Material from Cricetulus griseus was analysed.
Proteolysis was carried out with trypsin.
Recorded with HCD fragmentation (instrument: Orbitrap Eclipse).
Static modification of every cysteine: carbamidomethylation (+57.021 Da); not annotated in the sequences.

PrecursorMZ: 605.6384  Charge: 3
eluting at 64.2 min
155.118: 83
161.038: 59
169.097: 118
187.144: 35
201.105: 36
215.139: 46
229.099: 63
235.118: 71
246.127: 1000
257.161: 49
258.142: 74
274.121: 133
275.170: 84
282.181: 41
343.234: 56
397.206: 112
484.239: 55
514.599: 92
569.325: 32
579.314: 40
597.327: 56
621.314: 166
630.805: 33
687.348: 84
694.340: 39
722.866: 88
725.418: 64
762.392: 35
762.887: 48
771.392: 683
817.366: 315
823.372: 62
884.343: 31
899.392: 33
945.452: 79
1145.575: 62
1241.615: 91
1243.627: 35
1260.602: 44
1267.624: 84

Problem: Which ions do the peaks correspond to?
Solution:
275.170	y2 +QK
817.366	y7
1145.575	y10 +SLK
1260.602	y11 +D
630.805	y11(2+)
687.348	y12(2+) +L
722.866	y13(2+) +A
771.392	y14(2+) +P
514.599	y14(3+)
274.121	b2 +CI
257.161	y2-H2O
258.142	y2-NH3
762.392	y14-H2O(2+)
246.127	a2
169.097	int PA
282.181	int IPA
397.206	int PALD
484.239	int PALDS
597.327	int PALDSL
762.887	y14-H2O(2+) iso1

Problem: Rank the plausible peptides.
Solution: CIPALDSLKPSNEDQK - good